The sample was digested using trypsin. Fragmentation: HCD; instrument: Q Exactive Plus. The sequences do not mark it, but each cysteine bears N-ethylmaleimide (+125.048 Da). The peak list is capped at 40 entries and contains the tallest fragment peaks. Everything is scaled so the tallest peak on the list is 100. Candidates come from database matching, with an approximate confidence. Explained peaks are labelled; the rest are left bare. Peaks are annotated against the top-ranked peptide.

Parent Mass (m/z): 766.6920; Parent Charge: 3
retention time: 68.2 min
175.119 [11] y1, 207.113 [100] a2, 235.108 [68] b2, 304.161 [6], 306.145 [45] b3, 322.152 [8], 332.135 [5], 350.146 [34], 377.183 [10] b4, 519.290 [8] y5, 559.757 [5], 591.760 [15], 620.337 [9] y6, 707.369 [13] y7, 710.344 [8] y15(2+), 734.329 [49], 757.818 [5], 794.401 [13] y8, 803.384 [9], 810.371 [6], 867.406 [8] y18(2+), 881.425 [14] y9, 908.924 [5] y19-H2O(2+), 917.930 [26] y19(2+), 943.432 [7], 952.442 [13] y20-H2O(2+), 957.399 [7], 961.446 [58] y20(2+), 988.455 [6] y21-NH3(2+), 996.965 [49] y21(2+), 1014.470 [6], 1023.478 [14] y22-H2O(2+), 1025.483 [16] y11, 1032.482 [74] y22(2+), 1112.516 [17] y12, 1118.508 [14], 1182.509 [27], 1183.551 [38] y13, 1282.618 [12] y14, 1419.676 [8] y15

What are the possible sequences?
SFAASTENAHVASGSSSSTSASVR
Confidence: secure
Also possible: none

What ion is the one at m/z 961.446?
m/z 961.446 is due to y20(2+), that is, the last 20 residues (STENAHVASGSSSSTSASVR), charge 2+.

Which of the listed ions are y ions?
y1, y5, y6, y7, y8, y9, y11, y12, y13, y14, y15, y18, y19, y20, y21 and y22.

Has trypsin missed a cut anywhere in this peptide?
There are none.